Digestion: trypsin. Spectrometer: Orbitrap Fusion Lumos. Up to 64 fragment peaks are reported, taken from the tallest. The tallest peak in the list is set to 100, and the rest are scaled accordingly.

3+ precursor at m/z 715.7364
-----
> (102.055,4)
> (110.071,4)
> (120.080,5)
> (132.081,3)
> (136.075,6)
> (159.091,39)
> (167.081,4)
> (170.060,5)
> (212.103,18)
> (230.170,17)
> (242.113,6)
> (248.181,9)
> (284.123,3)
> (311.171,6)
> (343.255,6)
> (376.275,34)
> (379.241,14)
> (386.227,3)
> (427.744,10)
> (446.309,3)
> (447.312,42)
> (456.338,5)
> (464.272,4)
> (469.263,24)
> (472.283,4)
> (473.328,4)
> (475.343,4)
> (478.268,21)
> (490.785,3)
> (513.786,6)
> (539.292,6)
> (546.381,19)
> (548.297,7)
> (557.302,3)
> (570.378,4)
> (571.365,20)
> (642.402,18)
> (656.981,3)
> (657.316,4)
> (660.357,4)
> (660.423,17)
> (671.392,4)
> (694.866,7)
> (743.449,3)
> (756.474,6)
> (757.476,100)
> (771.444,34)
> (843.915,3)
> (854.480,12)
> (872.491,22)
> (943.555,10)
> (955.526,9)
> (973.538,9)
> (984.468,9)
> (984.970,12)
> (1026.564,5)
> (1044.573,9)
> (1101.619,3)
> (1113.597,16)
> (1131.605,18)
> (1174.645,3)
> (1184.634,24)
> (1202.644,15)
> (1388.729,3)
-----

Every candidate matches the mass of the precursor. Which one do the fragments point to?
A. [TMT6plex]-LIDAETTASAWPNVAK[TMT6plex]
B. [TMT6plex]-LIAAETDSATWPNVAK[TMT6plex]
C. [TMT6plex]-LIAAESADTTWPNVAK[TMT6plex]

Answer: A
The b and y ions that match come to 20 for A, 13 for B and 13 for C.

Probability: 0.99
Assigned peaks: 757.476 -> y5; 447.312 -> y2; 159.091 -> imm. W; 771.444 -> b5; 376.275 -> y1; 1184.634 -> b10-H2O; 872.491 -> b6; 571.365 -> b3; 546.381 -> y3; 642.402 -> b4; 1131.605 -> b9; 212.103 -> int. PN; 660.423 -> y4; 230.170 -> tag ion; 1113.597 -> b9-H2O; 1202.644 -> b10; 379.241 -> y5²⁺; 854.480 -> b6-H2O; 943.555 -> y6; 1044.573 -> b8; 973.538 -> b7; 955.526 -> b7-H2O; 343.255 -> b1; 311.171 -> int. PNV; 1026.564 -> b8-H2O; 456.338 -> b2; 472.283 -> y6²⁺; 102.055 -> imm. E; 1388.729 -> b11; 1101.619 -> y8; 743.449 -> a5; 1174.645 -> a10